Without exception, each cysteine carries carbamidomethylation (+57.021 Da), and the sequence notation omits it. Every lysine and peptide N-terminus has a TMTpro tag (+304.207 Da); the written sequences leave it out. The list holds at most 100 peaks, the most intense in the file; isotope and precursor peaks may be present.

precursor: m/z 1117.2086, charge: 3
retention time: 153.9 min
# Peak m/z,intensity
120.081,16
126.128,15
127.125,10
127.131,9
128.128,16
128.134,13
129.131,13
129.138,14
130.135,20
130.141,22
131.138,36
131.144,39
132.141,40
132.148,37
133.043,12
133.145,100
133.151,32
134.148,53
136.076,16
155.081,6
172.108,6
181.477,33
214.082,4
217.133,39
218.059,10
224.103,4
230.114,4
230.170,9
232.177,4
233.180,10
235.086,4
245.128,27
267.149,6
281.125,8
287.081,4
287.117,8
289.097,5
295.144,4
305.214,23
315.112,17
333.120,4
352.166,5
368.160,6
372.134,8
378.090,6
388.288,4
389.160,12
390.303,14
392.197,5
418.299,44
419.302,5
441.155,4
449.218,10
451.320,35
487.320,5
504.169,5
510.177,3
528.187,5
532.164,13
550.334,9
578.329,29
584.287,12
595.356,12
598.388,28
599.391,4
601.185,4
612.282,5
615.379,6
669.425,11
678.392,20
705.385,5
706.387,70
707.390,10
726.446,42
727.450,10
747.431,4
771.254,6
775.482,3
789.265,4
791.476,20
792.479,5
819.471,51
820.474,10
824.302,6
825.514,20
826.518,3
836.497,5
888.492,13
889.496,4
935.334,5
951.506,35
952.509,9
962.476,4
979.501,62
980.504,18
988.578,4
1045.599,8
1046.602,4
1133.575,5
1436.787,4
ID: LCQLCPGCGCSSTQPFFGYVGAFK
Match confidence: 99%
Modified residues: only the fixed ones
Formula: C136[13C]14H227N33[15N]4O41S4
Calculated monoisotopic mass: 3348.6049 Da
Precursor mass error: -0.3 ppm
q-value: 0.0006
Order not fixed by the main ion series: P6-G7, C8-Q14, P15-F17
Assignments:
| m/z | ion |
|---|---|
| 133.145 | reporter ion |
| 706.387 | b3+ |
| 979.501 | b5+ |
| 134.148 | reporter ion |
| 819.471 | b4+ |
| 418.299 | b1+ |
| 726.446 | y4+ |
| 132.141 | reporter ion |
| 217.133 | int PF-CO |
| 131.144 | reporter ion |
| 132.148 | reporter ion |
| 131.138 | reporter ion |
| 951.506 | a5+ |
| 451.320 | y1+ |
| 133.151 | reporter ion |
| 578.329 | b2+ |
| 598.388 | y2+ |
| 245.128 | int PF |
| 305.214 | cleaved tag |
| 130.141 | reporter ion |
| 678.392 | a3+ |
| 791.476 | a4+ |
| 825.514 | y5+ |
| 130.135 | reporter ion |
| 980.504 | b5+ isotope |
| 315.112 | int CPG |
| 136.076 | Imm-Y |
| 128.128 | reporter ion |
| 120.081 | Imm-F |
| 126.128 | reporter ion |
| 129.138 | reporter ion |
| 390.303 | a1+ |
| 532.164 | int PGCGC |
| 128.134 | reporter ion |
| 129.131 | reporter ion |
| 133.043 | Imm-C(cam) |
| 669.425 | y3+ |
| 727.450 | y4+ isotope |
| 820.474 | b4+ isotope |
| 707.390 | b3+ isotope |
| 127.125 | reporter ion |
| 218.059 | int GC |
| 449.218 | int PFFG |
| 952.509 | a5+ isotope |
| 550.334 | a2+ |
| 127.131 | reporter ion |
| 1045.599 | y7+ |
| 372.134 | int PGCG |
| 155.081 | int PG |
| 368.160 | int FGY |
| 378.090 | int CGC |
| 267.149 | int FF-CO |
| 1133.575 | b7+ |
| 392.197 | int PFF |
| 792.479 | a4+ isotope |
| 612.282 | int PFFGY |
| 352.166 | int FFG |
| 419.302 | b1+ isotope |
| 289.097 | int CQ |
| 230.114 | int TQ |
| 295.144 | int FF |
| 599.391 | y2+ isotope |
| 1436.787 | y10+ |
| 988.578 | y6+ |
| 962.476 | b5-NH3+ |
| 1046.602 | y7+ isotope |
| 826.518 | y5+ isotope |

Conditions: Organisms in this study: Homo sapiens and Mus musculus. Conditions of this sample: run type: fraction series; material: hippocampus; tmt channels: wild type and Crbn knockout mice (4 each); fraction: 14. The protein sample was treated with trypsin for digestion. MS2 spectra: HCD, acquired on Orbitrap Eclipse.